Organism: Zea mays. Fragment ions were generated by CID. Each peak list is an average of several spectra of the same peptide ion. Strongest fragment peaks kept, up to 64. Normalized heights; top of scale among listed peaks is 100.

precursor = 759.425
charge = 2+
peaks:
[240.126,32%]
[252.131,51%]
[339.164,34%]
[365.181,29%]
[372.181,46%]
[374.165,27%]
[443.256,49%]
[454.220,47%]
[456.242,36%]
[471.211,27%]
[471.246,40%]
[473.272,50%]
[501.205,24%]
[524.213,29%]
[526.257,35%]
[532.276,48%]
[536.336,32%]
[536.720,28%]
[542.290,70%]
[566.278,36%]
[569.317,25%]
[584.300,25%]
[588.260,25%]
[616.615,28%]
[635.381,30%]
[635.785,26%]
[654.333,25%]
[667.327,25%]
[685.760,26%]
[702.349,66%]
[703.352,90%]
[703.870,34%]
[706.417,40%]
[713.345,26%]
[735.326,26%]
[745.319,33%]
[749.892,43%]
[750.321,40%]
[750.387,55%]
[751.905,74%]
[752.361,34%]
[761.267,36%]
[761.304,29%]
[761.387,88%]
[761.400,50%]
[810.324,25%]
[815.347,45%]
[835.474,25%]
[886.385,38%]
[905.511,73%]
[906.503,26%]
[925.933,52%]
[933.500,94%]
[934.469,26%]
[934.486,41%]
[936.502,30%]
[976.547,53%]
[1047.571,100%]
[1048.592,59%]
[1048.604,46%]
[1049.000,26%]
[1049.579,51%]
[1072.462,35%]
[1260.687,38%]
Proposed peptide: KENVAAAQATFVIR
ID confidence: 0.99
Molecular formula: C67H112N20O20 | Calculated mass: 1516.8362 Da | Intensity explained: 31% | Bond coverage: 8 of 13
Assigned peaks:
1047.571: y10
905.511: y8
542.290: b5
1048.592: y10 iso1
976.547: y9
1049.579: y10 iso2
443.256: a4
454.220: b4-NH3
372.181: b3
471.246: b4
706.417: y6
1260.687: y12
566.278: b11++
240.126: b2-H2O
635.381: y5
906.503: y8 iso1
667.327: b7-NH3